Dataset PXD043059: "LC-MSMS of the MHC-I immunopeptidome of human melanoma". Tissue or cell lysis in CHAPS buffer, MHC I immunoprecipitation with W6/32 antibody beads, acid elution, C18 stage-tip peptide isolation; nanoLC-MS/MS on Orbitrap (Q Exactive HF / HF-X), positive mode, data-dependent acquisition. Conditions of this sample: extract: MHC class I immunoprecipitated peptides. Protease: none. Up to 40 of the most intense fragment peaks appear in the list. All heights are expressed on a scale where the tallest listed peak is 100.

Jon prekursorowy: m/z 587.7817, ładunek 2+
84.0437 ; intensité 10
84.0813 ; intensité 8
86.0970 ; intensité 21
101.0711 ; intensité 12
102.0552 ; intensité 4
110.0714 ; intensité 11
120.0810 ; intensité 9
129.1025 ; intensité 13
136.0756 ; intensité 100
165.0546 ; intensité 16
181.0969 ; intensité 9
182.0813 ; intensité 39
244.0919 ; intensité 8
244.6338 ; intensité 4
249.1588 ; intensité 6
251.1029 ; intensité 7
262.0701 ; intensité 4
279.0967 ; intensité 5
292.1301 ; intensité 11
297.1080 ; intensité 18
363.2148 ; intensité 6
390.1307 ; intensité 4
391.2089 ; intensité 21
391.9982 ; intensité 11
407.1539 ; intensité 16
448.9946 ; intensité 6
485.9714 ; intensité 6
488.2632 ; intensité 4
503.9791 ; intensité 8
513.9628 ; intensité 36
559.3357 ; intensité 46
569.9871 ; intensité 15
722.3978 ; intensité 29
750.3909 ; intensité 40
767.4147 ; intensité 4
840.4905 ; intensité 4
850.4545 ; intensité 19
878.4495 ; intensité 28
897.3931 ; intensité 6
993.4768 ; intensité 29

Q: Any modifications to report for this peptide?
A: The answer is no.

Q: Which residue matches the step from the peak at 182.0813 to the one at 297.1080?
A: Measured gap 115.0267 versus residue mass 115.0269: a match to aspartate (D).

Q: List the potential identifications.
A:
1. RAYPVYQDY (high)

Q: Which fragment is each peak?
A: Q-NH3 immonium = 84.0437 | Q immonium = 101.0711 | Y immonium = 136.0756 | y1 = 182.0813 | internal QD = 244.0919 | b4^2 = 244.6338 | y2-H2O = 279.0967 | internal YQ = 292.1301 | y2 = 297.1080 | a3 = 363.2148 | b3 = 391.2089 | y3-H2O = 407.1539 | b4 = 488.2632 | a6 = 722.3978 | b6 = 750.3909 | a7 = 850.4545 | b7 = 878.4495 | b8 = 993.4768

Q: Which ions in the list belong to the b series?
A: b3, b4, b6, b7 and b8.

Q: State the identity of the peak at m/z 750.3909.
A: m/z 750.3909 is labelled b6, which refers to the first 6 residues (RAYPVY), charge 1+.